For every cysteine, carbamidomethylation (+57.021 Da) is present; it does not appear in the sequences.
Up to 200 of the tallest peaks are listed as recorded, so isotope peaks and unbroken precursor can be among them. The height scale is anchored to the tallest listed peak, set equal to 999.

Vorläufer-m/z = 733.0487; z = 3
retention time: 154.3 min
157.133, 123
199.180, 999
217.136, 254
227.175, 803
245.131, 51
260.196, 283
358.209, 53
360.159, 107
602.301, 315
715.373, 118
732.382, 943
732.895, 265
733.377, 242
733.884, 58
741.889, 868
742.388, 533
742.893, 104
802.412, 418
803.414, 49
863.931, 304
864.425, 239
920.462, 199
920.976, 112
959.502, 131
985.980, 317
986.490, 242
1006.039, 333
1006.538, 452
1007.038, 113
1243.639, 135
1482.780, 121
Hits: {"IIMLDEPAAGLNPKETEDLK": "moderate, 65%", "ILMLDEPAAGLNPKETEDLK": "very low, 20%"}
Assigned peaks, taking the likeliest candidate: [(260.196, "y2"), (959.502, "y8"), (1243.639, "y11"), (1482.780, "y14"), (741.889, "y14^2+"), (863.931, "y16^2+"), (920.462, "y17^2+"), (985.980, "y18^2+"), (227.175, "b2"), (358.209, "b3"), (715.373, "b6"), (199.180, "a2"), (217.136, "int. IM-CO"), (245.131, "int. IM"), (360.159, "int. MLD"), (742.388, "y14^2+ isotope"), (742.893, "y14^2+ 2nd isotope"), (864.425, "y16^2+ isotope"), (986.490, "y18^2+ isotope")]

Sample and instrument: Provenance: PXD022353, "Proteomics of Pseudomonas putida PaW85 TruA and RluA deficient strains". The sample was prepared from Pseudomonas putida KT2440. Sample details: strain: PaW85 (KT2440 isogenic); material: whole cells; genotype: wild type; medium: M9 glucose + casamino acids; time: mid-log phase. The peptides result from digestion with trypsin. Which instrument? LTQ Orbitrap XL.